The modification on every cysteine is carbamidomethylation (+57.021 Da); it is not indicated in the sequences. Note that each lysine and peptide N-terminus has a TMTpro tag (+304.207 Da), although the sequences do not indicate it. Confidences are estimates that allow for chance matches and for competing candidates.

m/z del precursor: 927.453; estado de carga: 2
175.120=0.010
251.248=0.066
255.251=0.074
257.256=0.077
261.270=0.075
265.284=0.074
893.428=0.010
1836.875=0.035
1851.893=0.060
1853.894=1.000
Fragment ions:
175.120,y1+
893.428,b6+
1853.894,p+
Interpretation: NSSQGDTFPAGDTPR (confidence 0.60)
Observed mass: 1852.891 Da

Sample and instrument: The sample material stems from Cricetulus griseus. Recorded for this sample: run type: fraction series; strain: CHO-K1 GS; material: cells; extract: tryptic peptides, high pH reversed-phase fraction; fraction: fraction 1. The protease here was trypsin. The experiment used timsTOF Pro as its mass spectrometer.